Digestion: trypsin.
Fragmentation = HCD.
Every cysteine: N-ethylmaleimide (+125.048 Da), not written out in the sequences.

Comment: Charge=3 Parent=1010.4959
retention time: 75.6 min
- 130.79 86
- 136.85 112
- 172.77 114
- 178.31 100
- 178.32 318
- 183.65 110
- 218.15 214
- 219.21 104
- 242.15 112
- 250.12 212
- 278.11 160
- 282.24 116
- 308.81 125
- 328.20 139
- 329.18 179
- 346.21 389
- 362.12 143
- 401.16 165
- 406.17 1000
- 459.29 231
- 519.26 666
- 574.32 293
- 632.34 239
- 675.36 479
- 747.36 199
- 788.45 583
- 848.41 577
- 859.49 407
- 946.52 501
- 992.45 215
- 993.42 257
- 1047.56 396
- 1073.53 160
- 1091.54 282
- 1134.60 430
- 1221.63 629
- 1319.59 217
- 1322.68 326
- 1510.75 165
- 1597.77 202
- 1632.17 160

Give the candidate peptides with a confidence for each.
NYQILDTPSTDALSSTTSSTSALTDIQAK, 99%

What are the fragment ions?
218.15 y2 +AK
346.21 y3 +Q
459.29 y4 +I
574.32 y5 +D
675.36 y6 +T
788.45 y7 +L
859.49 y8 +A
946.52 y9 +S
1047.56 y10 +T
1134.60 y11 +S
1221.63 y12 +S
1322.68 y13 +T
1510.75 y15 +ST
1597.77 y16 +S
1091.54 y22^2+
278.11 b2 +NY
406.17 b3 +Q
519.26 b4 +I
632.34 b5 +L
747.36 b6 +D
848.41 b7 +T
1319.59 b12
328.20 y3-H2O
329.18 y3-NH3
250.12 a2
242.15 int QI
401.16 int DTPS

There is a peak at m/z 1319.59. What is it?
m/z 1319.59 is due to b12, that is, the first 12 residues (NYQILDTPSTDA), charge 1+.

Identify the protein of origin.
BY PROTMAP: gi|342321662|gb|EGU13594.1| putative Ribosomal large subunit assembly and maintenance-related protein [Rhodotorula glutinis ATCC 204091] (FGENESH: predicted gene_3.648, A0A0K3CGQ4, Rhodotorula toruloides), residues 197 to 225.

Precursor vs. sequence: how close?
The calculated m/z equals 1010.4981; accordingly, the error equals -2.2 ppm.

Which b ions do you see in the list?
b2, b3, b4, b5, b6, b7 and b12.